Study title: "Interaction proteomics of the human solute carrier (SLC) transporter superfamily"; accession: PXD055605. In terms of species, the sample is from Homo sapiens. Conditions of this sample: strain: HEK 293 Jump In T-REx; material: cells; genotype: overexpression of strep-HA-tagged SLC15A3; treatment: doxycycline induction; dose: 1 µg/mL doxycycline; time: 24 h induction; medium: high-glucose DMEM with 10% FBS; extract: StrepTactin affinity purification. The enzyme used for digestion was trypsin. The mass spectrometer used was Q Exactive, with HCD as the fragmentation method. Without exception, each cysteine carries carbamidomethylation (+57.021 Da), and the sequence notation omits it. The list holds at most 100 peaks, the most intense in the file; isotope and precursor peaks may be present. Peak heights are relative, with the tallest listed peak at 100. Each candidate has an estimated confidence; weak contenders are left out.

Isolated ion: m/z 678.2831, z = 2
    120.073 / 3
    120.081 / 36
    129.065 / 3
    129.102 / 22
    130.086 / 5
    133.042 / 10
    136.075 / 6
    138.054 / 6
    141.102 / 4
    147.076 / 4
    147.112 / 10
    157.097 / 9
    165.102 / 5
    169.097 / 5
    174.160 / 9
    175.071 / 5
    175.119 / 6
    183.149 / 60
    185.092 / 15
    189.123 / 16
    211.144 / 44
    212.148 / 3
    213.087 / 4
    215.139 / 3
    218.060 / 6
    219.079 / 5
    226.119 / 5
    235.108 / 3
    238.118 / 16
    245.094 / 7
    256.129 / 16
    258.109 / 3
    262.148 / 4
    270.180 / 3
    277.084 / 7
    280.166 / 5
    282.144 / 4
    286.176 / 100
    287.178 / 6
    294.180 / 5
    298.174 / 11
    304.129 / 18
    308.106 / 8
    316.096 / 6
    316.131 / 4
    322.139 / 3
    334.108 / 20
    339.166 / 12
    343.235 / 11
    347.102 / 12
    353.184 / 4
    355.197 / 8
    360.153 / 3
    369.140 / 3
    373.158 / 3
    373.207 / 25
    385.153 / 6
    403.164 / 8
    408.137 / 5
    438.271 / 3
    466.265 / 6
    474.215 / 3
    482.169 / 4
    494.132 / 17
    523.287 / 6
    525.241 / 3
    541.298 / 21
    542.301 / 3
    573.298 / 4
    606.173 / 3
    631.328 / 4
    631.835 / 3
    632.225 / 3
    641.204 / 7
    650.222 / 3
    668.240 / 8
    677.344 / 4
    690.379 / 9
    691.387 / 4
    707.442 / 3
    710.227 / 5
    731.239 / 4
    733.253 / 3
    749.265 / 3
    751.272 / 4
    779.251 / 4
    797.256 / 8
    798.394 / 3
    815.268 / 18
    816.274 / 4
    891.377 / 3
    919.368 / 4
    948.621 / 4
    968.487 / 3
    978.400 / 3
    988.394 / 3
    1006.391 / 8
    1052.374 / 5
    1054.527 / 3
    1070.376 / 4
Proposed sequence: SSFCGEM[Oxidation]PASPLG, probability 99%
Calculated monoisotopic mass: 1354.5533 Da
Mass error: -1.2 ppm
Explained intensity: 49%
Bonds covered: 8 of 12
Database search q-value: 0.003
From protein: Solute carrier family 15 member 3 (SLC15A3, Q8IY34)
Position in protein: 128-140
Organism: Homo sapiens
Measured neutral mass: 1354.552 Da
Order taken from the database: G5-E6, P8-A9, L12-G13
Fragment annotation: Imm-F 120.08, Imm-C(cam) 133.04, a2 147.08, b2 175.07, y2 189.12, int. PAS-H2O 238.12, int. PAS 256.13, int. SPL-H2O 280.17, y3 286.18, y3 iso1 287.18, int. SPL 298.17, b3-H2O 304.13, int. GEM[Oxidation]-H2O 316.10, int. M[Oxidation]PA 316.13, b3 322.14, int. GEM[Oxidation] 334.11, int. CGE 347.10, int. PASP 353.18, y4-H2O 355.20, y4 373.21, int. M[Oxidation]PAS 403.16, int. PASPL 466.27, b4 482.17, y6-H2O 523.29, y6 541.30, y6 iso1 542.30, b6-H2O 650.22, b6 668.24, b7-CH4SO 751.27, b7-H2O 797.26, b7 815.27, b7 iso1 816.27, b10-CH4SO 1006.39, b10-H2O 1052.37